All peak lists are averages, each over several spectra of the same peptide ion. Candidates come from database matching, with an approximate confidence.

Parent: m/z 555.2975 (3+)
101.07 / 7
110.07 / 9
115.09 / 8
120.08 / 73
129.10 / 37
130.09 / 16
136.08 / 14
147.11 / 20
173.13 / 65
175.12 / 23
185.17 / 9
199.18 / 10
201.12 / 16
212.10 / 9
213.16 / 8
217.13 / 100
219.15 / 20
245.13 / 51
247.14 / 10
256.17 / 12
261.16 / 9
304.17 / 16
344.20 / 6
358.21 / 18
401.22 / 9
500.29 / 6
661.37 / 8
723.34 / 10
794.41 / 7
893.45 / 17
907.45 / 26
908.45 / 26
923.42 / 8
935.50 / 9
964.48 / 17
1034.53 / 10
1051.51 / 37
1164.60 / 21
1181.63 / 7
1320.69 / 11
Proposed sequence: PFVGVLSAGINAASPNK and a sodium ion in place of a proton (+21.982 Da), position not fixed by the fragments
Probability correct: 0.99
Protein: Maltose/maltodextrin-binding periplasmic protein (malE, P0AEX9) | Location: 283-299
Explained peaks:
101.07 / 7 = unknown
110.07 / 9 = unknown
115.09 / 8 = unknown
120.08 / 73 = immonium F
129.10 / 37 = unknown
130.09 / 16 = unknown
136.08 / 14 = unknown
147.11 / 20 = unknown
173.13 / 65 = internal LS-CO
175.12 / 23 = unknown
185.17 / 9 = internal VL-CO
199.18 / 10 = unknown
201.12 / 16 = internal LS
212.10 / 9 = internal PN
213.16 / 8 = internal VL
217.13 / 100 = a2
219.15 / 20 = internal FV-CO
245.13 / 51 = b2
247.14 / 10 = internal FV
256.17 / 12 = internal VGV
261.16 / 9 = unknown
304.17 / 16 = internal FVG
344.20 / 6 = b3
358.21 / 18 = unknown
401.22 / 9 = b4
500.29 / 6 = b5
661.37 / 8 = unknown
723.34 / 10 = y7
794.41 / 7 = unknown
893.45 / 17 = y9
907.45 / 26 = unknown
908.45 / 26 = unknown
923.42 / 8 = unknown
935.50 / 9 = unknown
964.48 / 17 = y10
1034.53 / 10 = unknown
1051.51 / 37 = y11
1164.60 / 21 = y12
1181.63 / 7 = unknown
1320.69 / 11 = y14

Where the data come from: Sample: Escherichia coli. Fragmentation technique: HCD.